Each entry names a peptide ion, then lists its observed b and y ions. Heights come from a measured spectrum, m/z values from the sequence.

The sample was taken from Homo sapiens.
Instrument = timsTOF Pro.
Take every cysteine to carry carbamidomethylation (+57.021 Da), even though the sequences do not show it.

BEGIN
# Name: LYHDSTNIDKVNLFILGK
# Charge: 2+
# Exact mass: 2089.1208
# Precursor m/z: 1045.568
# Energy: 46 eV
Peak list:
317.218,78 <y3>
414.214,35 <b3>
430.302,72 <y4>
529.241,100 <b4>
577.371,81 <y5>
616.273,58 <b5>
690.455,49 <y6>
717.320,48 <b6>
804.498,34 <y7>
831.363,60 <b7>
903.566,26 <y8>
944.447,37 <b8>
1031.661,22 <y9>
1059.474,24 <b9>
1146.688,24 <y10>
1187.569,24 <b10>
1259.772,39 <y11>
1400.680,12 <b12>
END

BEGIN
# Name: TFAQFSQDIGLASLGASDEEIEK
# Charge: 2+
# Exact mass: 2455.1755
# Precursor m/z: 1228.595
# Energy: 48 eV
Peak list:
249.123,25 <b2>
276.155,39 <y2>
320.160,42 <b3>
389.239,42 <y3>
448.219,76 <b4>
518.282,22 <y4>
595.287,82 <b5>
647.325,34 <y5>
682.320,30 <b6>
762.352,36 <y6>
810.378,27 <b7>
849.384,67 <y7>
920.421,25 <y8>
925.405,73 <b8>
977.442,100 <y9>
1038.489,78 <b9>
1090.526,52 <y10>
1095.510,32 <b10>
1177.558,64 <y11>
1208.595,40 <b11>
1248.595,46 <y12>
1279.632,21 <b12>
1361.679,25 <y13>
1366.664,12 <b13>
1418.701,52 <y14>
1479.748,14 <b14>
1531.785,12 <y15>
1536.769,3 <b15>
1607.806,13 <b16>
1646.812,13 <y16>
1694.838,7 <b17>
END

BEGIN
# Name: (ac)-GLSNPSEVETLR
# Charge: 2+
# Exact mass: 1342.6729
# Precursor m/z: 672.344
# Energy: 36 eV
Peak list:
414.198,71 <b4>
518.293,96 <y4>
598.283,38 <b6>
617.362,96 <y5>
826.394,100 <b8>
1131.564,59 <y10>
END

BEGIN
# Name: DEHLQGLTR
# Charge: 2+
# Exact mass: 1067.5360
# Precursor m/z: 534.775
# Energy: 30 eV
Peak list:
245.077,30 <b2>
276.167,30 <y2>
382.136,100 <b3>
446.272,44 <y4>
495.220,47 <b4>
574.331,68 <y5>
680.300,6 <b6>
687.415,92 <y6>
793.384,15 <b7>
824.474,30 <y7>
END

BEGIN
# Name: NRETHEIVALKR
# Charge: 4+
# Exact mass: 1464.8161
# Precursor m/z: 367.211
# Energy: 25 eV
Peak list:
271.151,85 <b2>
303.214,42 <y2>
319.654,73 <b5(2+)>
384.175,100 <b6(2+)>
416.298,99 <y3>
440.717,81 <b7(2+)>
483.298,23 <y8(2+)>
487.335,41 <y4>
490.251,47 <b8(2+)>
501.242,78 <b4>
586.404,38 <y5>
638.300,66 <b5>
699.488,71 <y6>
767.343,40 <b6>
880.427,45 <b7>
965.589,41 <y8>
END

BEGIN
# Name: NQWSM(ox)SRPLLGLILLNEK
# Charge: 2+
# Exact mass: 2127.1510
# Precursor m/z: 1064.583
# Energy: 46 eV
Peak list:
390.198,86 <y3>
503.282,77 <y4>
616.366,94 <y5>
842.535,62 <y7>
906.389,100 <b7>
1222.777,35 <y11>
END

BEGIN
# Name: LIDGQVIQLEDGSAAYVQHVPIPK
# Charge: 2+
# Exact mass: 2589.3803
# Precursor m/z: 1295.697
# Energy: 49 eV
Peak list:
357.250,53 <y3>
454.302,50 <y4>
527.282,43 <b5>
553.371,30 <y5>
626.351,59 <b6>
739.435,24 <b7>
818.488,66 <y7>
867.493,27 <b8>
980.578,22 <b9>
1109.620,41 <b10>
1151.657,42 <y10>
1224.647,100 <b11>
1366.748,10 <y13>
1368.701,52 <b13>
END